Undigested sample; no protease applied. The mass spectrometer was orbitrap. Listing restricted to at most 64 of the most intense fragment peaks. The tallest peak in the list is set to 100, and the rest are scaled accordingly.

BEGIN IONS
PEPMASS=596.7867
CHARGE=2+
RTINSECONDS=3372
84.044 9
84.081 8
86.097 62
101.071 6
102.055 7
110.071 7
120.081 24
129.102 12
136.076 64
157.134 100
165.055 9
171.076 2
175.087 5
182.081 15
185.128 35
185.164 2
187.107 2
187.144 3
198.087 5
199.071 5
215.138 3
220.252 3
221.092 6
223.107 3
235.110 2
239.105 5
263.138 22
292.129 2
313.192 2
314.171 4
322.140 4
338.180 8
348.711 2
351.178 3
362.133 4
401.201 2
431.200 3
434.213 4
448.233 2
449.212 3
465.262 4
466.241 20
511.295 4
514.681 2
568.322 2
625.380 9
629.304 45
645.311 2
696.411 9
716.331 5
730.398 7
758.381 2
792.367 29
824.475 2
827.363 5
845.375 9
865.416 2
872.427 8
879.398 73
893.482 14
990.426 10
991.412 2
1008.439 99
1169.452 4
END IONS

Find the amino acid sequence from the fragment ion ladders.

The 2+ precursor at m/z 596.7867 corresponds to a neutral mass of 1191.559 Da.

y ladder (C-terminus first), start = water + proton (19.018):
y1 182.081: +163.063 = Y
y2 338.180: +156.099 = R
y3 466.241: +128.061 = Q
y4 629.304: +163.063 = Y
y5 792.367: +163.063 = Y
y6 879.398: +87.031 = S
y7 1008.439: +129.041 = E
Subtracting the last y ion from MH+: 184.13 = maybe A + L/I; order not shown

b ions, from the N-terminus, starting at a proton (1.007):
b2 185.128: +184.121 = maybe A + L/I; order not shown
b3 314.171: +129.043 = E
b4 401.201: +87.030 = S

So far the sequence reads {184.121}ESYYQRY, with masses in place of the unread parts.

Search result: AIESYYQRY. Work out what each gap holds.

Gap 184.121 -> AI (184.121)
Total: 1191.556 Da calculated, 1191.559 Da from the precursor.

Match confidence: 0.99
Matched peaks:
y1+	182.08
y2+	338.18
y3+	466.24
y4+	629.30
y5+	792.37
y6+	879.40
y7+	1008.44
b2+	185.13
b3+	314.17
b4+	401.20
y3-H2O+	448.23
y3-NH3+	449.21
y6-H2O++	431.20
y7-H2O+	990.43
y7-NH3+	991.41
a2+	157.13
int. YQ	292.13
imm. E-H2O	84.04
imm. L/I	86.10
imm. Q	101.07
imm. E	102.06
imm. Y	136.08